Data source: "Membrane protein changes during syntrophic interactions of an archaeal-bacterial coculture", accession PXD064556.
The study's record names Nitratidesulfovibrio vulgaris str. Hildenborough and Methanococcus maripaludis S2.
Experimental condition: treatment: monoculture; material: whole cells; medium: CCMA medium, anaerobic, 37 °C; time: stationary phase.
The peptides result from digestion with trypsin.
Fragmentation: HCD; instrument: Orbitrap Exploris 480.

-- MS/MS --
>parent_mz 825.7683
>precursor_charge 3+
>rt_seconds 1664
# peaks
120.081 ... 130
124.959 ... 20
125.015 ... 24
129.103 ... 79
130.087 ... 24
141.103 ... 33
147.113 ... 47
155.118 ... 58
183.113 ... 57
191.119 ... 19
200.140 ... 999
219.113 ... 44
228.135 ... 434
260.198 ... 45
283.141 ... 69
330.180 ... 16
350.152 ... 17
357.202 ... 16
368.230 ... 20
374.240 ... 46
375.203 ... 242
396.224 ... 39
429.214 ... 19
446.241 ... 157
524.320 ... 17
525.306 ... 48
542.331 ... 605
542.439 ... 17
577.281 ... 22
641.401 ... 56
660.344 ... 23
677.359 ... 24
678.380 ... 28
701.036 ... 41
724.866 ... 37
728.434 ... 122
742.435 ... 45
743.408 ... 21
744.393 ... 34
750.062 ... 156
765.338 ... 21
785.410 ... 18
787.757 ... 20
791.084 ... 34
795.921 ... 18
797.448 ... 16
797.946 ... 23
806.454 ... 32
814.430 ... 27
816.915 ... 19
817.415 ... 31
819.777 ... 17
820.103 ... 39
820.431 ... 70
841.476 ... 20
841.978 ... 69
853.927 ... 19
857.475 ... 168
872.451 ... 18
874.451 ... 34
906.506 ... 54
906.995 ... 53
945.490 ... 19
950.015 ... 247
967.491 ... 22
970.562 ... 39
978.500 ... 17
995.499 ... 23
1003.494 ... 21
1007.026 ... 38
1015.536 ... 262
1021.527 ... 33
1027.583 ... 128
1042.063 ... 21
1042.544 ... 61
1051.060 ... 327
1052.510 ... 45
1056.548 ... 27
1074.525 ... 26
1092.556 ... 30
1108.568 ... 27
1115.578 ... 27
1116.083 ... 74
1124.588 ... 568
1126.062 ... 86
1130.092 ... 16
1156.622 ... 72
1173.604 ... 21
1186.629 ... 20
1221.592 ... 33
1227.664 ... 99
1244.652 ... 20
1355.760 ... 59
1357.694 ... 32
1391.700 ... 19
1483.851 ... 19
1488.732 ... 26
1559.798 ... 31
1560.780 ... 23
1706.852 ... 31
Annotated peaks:
ion	m/z
y1 +K	147.113
y2 +L	260.198
y3 +N	374.240
y5 +PA	542.331
y6 +V	641.401
y7 +S	728.434
y8 +E	857.475
y9 +I	970.562
y10 +G	1027.583
y11 +E	1156.622
y12 +A	1227.664
y13 +K	1355.760
y13++	678.380
y14 +K	1483.851
y14++	742.435
y15++ +Q	806.454
y16++ +A	841.978
y17++ +E	906.506
y18++ +S	950.015
y19++ +M	1015.536
y20++ +A	1051.060
y20+++	701.036
y21++ +F	1124.588
y21+++	750.062
y22+++ +I	787.757
b2 +NI	228.135
b3 +F	375.203
b4 +A	446.241
b5 +M	577.281
b12++	660.344
b13++ +E	724.866
b18++	967.491
b21++ +PAN	1108.568
y1-H2O	129.103
y1-NH3	130.087
y5-NH3	525.306
y15-H2O++	797.448
y15-NH3++	797.946
y21-H2O++	1115.578
y21-NH3++	1116.083
b4-NH3	429.214
b14-NH3	1488.732
a2	200.140
precursor-NH3+++	820.103
FA-CO internal	191.119
FA internal	219.113
PAN internal	283.141
FAM internal	350.152
PANL internal	396.224
F immonium	120.081
precursor-NH3+++ isotope	820.431
Candidates: {"NIFAMSEAQKKAEGIESVPANLK": "confident, 99%"}
Formula: C108H179N29O35S
Theoretical neutral mass: 2474.2839 Da
Cleavages seen: 21 of 22
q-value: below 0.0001
Protein's organism: Methanococcus maripaludis
Observed mass: 2474.283 Da
Residues the ladder does not order: P19-A20